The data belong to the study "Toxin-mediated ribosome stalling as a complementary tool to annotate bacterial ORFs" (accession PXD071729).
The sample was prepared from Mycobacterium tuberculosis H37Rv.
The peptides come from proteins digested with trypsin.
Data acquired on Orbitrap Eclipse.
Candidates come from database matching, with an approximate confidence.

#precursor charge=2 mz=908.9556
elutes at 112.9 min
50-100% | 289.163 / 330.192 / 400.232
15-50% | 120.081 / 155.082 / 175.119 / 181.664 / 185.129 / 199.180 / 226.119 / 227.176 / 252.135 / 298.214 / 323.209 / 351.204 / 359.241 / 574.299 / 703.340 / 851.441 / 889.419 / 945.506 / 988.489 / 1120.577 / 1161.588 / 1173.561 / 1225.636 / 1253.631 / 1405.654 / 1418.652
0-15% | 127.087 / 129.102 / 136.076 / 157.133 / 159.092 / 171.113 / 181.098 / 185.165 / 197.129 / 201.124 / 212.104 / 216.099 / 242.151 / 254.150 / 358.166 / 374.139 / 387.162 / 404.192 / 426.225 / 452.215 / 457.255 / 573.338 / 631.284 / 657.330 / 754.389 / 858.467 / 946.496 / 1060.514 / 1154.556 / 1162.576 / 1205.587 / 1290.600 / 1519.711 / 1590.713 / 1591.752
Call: LIATGGMGQVWEAVDNR
Reliability: 99%
Runners-up: -
Mods: none
Formula: C78H125N23O25S
Monoisotopic mass: 1815.8938 Da
Mass error: +1.6 ppm
Matched intensity: 31%
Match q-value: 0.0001
Organism: Mycobacterium tuberculosis
Observed mass: 1815.897 Da
Order taken from the database: G5-M7, G8-Q9, A13-V14
Annotated peaks:
- imm. W, 159.092
- y1, 175.119
- a2, 199.180
- internal-TGG, 216.099
- b2, 227.176
- y2, 289.163
- b3, 298.214
- y3-NH3, 387.162
- y3, 404.192
- y5, 574.299
- y6, 703.340
- y7, 889.419
- y8, 988.489
- y10, 1173.561
- y13, 1418.652
- y14, 1519.711